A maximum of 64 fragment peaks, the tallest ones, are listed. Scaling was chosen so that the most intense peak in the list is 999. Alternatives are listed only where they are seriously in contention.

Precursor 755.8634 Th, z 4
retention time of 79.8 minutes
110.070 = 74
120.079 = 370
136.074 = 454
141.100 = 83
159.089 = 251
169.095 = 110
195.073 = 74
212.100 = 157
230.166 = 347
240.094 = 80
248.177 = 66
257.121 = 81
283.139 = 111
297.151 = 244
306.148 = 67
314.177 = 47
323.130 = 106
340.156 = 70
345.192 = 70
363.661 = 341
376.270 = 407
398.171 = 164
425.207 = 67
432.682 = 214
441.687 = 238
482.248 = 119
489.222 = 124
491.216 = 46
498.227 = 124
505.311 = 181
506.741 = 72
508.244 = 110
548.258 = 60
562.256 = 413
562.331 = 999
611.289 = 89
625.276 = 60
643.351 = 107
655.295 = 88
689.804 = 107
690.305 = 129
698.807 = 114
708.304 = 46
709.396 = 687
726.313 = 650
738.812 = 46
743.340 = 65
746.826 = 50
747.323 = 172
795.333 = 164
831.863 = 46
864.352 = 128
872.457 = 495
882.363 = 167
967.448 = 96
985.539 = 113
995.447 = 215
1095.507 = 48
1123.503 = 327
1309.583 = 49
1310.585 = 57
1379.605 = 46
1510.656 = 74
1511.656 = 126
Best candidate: [TMT6plex]-DHEDS[Dehydrated]SLQWSNPAQQTLYFGEK[TMT6plex] (confidence 85%); alternatively [TMT6plex]-DHEDSS[Dehydrated]LQWSNPAQQTLYFGEK[TMT6plex] (confidence 5%)
Positional isomers that this scan does not fully resolve.
Mods: a TMT 6/10/11-plex tag on the N-terminus, dehydration on S5 and a TMT 6/10/11-plex tag on K22
Molecular formula: C129[13C]8H200N32[15N]2O43
Calculated mass: 3019.4718 Da
Precursor error: -15.6 ppm
Explained intensity: 89%
Backbone bonds with an ion: 17 of 21
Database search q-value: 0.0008
Protein's organism: Mus musculus
Order not fixed by the main ion series: P12-T16
Peak annotations (first sequence): 110.07 = imm H, 120.08 = imm F, 136.07 = imm Y, 141.10 = internal PA-CO, 159.09 = imm W, 169.10 = internal PA, 212.10 = internal NP, 230.17 = intact tag, 257.12 = internal QQ, 297.15 = internal PAQ, 306.15 = b3^2, 345.19 = b1, 363.66 = b4^2, 376.27 = y1, 398.17 = b5^2, 425.21 = internal PAQQ, 432.68 = b6-H2O^2, 441.69 = b6^2, 482.25 = b2, 489.22 = b7-H2O^2, 498.23 = b7^2, 505.31 = y2, 562.26 = b8^2, 562.33 = y3, 611.29 = b3, 655.30 = b9^2, 689.80 = b10-H2O^2, 690.31 = b10-H2O^2 isotope, 698.81 = b10^2, 708.30 = b4-H2O, 709.40 = y4, 726.31 = b4, 746.83 = b11-H2O^2, 747.32 = b11-NH3^2, 795.33 = b5, 864.35 = b6-H2O, 872.46 = y5, 882.36 = b6, 967.45 = a7, 985.54 = y6, 995.45 = b7, 1095.51 = a8, 1123.50 = b8, 1309.58 = b9, 1310.59 = b9 isotope, 1510.66 = b11, 1511.66 = b11 isotope

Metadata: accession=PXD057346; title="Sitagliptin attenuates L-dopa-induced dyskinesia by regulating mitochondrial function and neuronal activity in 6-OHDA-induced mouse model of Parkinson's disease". Material from Mus musculus was analysed. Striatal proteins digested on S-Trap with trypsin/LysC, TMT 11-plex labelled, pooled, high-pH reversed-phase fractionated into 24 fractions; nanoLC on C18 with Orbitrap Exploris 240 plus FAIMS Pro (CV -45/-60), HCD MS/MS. The peptides result from digestion with trypsin. Acquired on Orbitrap Exploris 240 with HCD.